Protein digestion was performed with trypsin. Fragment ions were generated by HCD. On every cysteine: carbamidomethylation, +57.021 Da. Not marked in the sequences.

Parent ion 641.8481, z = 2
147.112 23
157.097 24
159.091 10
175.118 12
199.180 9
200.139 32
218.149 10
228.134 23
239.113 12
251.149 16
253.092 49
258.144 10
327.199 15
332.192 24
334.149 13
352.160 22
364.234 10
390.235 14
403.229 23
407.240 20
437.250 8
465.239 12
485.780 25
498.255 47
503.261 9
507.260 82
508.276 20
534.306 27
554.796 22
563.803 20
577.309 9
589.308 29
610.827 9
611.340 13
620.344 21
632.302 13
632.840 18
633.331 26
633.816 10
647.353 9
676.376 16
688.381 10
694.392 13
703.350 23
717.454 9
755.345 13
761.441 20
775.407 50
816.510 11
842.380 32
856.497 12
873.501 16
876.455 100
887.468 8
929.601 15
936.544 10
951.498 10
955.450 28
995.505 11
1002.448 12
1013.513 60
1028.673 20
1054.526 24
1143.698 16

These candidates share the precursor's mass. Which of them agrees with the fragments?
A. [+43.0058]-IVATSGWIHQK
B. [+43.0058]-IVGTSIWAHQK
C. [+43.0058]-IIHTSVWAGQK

The peptide is [+43.0058]-IIHTSVWAGQK (C).

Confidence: 99%
Annotation: 147.112 = y1, 157.097 = b1, 159.091 = W immonium, 239.113 = internal HT, 251.149 = internal IH, 258.144 = y2-NH3, 332.192 = y3, 403.229 = y4, 407.240 = b3, 498.255 = y9-H2O(2+), 507.260 = y9(2+), 554.796 = y10-H2O(2+), 563.803 = y10(2+), 577.309 = b5-H2O, 589.308 = y5, 632.840 = precursor-H2O(2+), 633.331 = precursor-NH3(2+), 676.376 = b6-H2O, 688.381 = y6, 694.392 = b6, 775.407 = y7, 876.455 = y8, 951.498 = b8, 995.505 = y9-H2O, 1013.513 = y9